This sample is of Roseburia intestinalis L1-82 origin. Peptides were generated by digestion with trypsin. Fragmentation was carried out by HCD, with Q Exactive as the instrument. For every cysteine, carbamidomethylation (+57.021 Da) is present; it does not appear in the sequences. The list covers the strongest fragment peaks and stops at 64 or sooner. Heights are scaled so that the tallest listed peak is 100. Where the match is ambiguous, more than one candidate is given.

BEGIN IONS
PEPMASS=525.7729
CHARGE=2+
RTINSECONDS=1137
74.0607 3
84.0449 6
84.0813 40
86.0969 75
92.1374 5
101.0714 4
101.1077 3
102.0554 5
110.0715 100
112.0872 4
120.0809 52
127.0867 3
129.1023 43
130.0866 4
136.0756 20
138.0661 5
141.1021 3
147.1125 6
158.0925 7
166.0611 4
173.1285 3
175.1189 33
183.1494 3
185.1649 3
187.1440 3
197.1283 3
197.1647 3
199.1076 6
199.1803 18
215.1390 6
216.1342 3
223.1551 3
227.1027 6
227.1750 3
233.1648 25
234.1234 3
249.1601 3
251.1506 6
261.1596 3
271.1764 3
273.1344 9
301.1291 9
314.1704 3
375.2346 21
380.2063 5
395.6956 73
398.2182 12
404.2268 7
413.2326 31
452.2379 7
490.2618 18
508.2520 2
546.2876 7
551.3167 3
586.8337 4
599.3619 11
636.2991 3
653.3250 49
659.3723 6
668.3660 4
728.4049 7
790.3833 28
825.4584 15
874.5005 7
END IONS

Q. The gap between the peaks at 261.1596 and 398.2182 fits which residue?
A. Between the peaks lies a gap of 137.0586, matching histidine (H), for which the residue mass is 137.0589.

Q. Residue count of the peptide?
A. Length: 8 residues.

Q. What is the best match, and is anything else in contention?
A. FLHYDSIR, probability 0.99

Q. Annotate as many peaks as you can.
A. [(86.0969, "immonium L/I"), (110.0715, "immonium H"), (112.0872, "immonium R-NH3"), (120.0809, "immonium F"), (136.0756, "immonium Y"), (158.0925, "y1-NH3"), (175.1189, "y1"), (223.1551, "int. LH-CO"), (233.1648, "a2"), (251.1506, "int. LH"), (261.1596, "b2"), (271.1764, "y2-NH3"), (273.1344, "int. HY-CO"), (301.1291, "int. HY"), (375.2346, "y3"), (380.2063, "b3-H2O"), (395.6956, "y6++"), (398.2182, "b3"), (452.2379, "y7++"), (490.2618, "y4"), (636.2991, "y5-NH3"), (653.3250, "y5"), (790.3833, "y6")]

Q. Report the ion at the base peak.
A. The signal at m/z 110.0715 is annotated immonium H: the immonium ion of histidine.